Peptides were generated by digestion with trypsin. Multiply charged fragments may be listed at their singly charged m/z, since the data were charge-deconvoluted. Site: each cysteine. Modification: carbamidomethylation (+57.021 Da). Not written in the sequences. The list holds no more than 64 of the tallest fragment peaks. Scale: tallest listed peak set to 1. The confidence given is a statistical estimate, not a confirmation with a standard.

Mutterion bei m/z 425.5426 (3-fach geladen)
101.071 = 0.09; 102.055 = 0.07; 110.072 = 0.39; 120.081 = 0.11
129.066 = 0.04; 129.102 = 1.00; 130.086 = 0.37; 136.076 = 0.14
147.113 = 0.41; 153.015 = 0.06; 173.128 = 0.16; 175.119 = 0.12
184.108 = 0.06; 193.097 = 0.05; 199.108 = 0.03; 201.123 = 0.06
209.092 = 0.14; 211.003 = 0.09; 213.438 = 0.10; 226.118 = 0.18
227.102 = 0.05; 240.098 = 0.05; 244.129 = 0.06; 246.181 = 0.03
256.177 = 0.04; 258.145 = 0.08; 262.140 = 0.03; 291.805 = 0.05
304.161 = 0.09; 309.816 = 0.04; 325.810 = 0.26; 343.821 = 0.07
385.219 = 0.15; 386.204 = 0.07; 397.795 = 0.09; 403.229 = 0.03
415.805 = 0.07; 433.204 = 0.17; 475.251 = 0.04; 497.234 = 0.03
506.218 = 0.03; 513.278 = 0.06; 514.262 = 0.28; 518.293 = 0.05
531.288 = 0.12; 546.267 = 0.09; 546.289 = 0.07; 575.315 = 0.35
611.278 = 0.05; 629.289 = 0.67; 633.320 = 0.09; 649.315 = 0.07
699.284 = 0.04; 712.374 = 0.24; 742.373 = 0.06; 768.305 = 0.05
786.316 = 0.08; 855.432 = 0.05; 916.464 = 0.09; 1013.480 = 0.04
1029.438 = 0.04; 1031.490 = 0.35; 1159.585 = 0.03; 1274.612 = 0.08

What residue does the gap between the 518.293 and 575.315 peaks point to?
Subtraction gives 57.022, which matches the residue mass of glycine (G) (57.021).

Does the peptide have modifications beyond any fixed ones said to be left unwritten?
Yes, the following: deamidation on N3.

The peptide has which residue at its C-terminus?
The residue is lysine (K).

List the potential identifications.
DKN(+0.98)GFHGANSVK (confidence 99%)

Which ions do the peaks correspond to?
y1-H2O (129.102), y1 (147.113), imm(H) (110.072), y1-NH3 (130.086), y10 (1031.490), y6 (575.315), y7 (712.374), b2-H2O (226.118), imm(F) (120.081), y9 (916.464), p (1274.612), b2 (244.129), b2-NH3 (227.102), y5 (518.293), b10 (1029.438), y10-H2O (1013.480), y2 (246.181), b10-H2O^2 (506.218), y11 (1159.585)

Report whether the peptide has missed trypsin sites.
1 missed: after K2.

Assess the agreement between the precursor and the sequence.
theoretical_mz=425.5423; error=+0.7 ppm.